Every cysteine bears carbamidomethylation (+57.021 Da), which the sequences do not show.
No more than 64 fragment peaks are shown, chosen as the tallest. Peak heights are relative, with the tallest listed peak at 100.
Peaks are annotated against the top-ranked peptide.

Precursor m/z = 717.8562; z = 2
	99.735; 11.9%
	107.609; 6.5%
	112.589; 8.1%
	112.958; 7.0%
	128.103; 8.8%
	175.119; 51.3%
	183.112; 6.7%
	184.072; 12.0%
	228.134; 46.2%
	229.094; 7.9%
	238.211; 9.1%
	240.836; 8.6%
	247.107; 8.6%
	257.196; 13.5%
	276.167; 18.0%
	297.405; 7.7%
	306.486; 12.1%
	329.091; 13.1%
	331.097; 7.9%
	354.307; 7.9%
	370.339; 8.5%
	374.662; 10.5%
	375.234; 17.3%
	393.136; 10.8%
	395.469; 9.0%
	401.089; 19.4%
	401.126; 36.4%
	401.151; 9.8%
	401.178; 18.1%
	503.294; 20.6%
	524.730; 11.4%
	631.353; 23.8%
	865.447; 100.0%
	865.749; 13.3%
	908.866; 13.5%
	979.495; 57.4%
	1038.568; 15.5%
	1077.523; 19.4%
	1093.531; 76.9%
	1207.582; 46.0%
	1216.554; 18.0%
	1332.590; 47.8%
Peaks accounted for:
m/z 175.12: y1
m/z 276.17: y2
m/z 375.23: y3
m/z 503.29: y4
m/z 631.35: y5
m/z 865.45: y7
m/z 979.50: y8
m/z 1093.53: y9
m/z 1207.58: y10
m/z 228.13: b2
m/z 229.09: int. NN
Peptide: INNNNFSQQVTR
How sure: 0.99
Calculated monoisotopic mass: 1433.7011 Da
Precursor error: -2.3 ppm
Cleavages seen: 9 of 11
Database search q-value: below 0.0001

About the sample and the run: The biological material was derived from Schistosoma mansoni. Recorded for this sample: material: esophageal fragment of adult worm; time: adult, 45 days after mouse infection. Proteolysis was carried out with trypsin. The spectra were recorded on Q Exactive HF.